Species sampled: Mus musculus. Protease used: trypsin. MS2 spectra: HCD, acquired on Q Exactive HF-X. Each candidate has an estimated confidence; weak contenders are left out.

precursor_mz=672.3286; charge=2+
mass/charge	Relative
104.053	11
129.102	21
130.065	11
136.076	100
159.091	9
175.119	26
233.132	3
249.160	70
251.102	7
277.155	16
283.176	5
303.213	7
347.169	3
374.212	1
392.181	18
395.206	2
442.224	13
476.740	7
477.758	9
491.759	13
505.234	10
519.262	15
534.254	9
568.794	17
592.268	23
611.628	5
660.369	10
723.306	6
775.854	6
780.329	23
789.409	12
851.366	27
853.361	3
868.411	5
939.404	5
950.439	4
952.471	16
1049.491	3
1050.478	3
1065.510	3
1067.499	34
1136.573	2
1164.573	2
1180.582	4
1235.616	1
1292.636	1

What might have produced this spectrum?
YLDYEDLERK
Estimated confidence: 0.99

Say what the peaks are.
303.21: y2, 660.37: y5, 789.41: y6, 395.21: y6^2, 952.47: y7, 476.74: y7^2, 1067.50: y8, 534.25: y8^2, 1180.58: y9, 277.16: b2, 392.18: b3, 129.10: y1-18, 1049.49: y8-18, 1050.48: y8-17, 249.16: a2, 136.08: immonium Y

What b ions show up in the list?
b2 and b3.

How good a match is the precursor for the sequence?
Against the calculated m/z of 672.3275, the error is +1.6 ppm.

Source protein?
Lysine-specific demethylase 4C (Kdm4c, Q8VCD7), residues 113 to 122.